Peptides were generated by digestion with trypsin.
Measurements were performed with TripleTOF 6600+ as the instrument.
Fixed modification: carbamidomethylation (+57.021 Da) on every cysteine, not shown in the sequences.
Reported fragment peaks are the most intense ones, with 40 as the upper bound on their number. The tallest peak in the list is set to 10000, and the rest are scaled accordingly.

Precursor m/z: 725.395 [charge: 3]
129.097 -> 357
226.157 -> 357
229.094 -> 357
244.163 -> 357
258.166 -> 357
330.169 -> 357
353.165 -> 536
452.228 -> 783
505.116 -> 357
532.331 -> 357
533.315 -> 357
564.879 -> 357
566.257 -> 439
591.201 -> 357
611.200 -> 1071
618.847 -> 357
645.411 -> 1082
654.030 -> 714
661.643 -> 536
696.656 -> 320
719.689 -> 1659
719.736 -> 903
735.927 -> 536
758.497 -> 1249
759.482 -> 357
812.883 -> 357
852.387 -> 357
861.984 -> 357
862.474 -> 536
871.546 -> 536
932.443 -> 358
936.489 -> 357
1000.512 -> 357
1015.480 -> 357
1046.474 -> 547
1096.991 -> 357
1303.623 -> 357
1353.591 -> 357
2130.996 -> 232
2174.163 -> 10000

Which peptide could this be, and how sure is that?
NTHVHDQVDEKLLLTQKR - 0.99

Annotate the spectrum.
532.331  y4
645.411  y5
758.497  y6
735.927  y12^2
861.984  y14^2
353.165  b3
452.228  b4
1046.474  b9
1303.623  b11
936.489  b16^2
719.736  prec-NH3^3

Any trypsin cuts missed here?
Cleavage was missed after K11 and K17, for a total of 2.

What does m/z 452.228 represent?
The ion observed at m/z 452.228 is b4. It represents the first 4 residues (NTHV), charge 1+.

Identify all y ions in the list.
y4, y5, y6, y12 and y14.

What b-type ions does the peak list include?
b3, b4, b9, b11 and b16.